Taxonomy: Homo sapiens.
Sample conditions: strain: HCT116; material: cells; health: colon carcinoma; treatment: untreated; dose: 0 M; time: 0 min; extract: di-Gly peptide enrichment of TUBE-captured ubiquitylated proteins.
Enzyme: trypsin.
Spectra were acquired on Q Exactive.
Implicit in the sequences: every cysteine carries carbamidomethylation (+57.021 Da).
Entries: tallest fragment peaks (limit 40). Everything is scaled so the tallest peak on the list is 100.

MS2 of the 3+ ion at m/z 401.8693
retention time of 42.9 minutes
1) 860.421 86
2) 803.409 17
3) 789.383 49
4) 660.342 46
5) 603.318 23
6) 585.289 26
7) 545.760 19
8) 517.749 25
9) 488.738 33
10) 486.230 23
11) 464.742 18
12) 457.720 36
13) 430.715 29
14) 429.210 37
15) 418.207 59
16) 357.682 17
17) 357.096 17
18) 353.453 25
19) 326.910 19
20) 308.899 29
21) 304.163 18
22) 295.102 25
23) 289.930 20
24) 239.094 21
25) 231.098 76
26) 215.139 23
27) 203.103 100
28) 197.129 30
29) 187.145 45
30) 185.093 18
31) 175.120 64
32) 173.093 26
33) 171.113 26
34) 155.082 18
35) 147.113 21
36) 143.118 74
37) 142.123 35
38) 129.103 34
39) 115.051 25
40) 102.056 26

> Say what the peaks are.
175.120,y1 +R
304.163,y2 +E
418.207,y3 +N
660.342,y4 +K(+114.04)
789.383,y5 +E
860.421,y6 +A
430.715,y6++
545.760,y8++ +TE
215.139,b2 +IT
486.230,y7-H2O++
197.129,b2-H2O
187.145,a2
102.056,imm. E

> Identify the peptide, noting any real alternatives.
ITEAEK(+114.04)NER
Certainty: 99%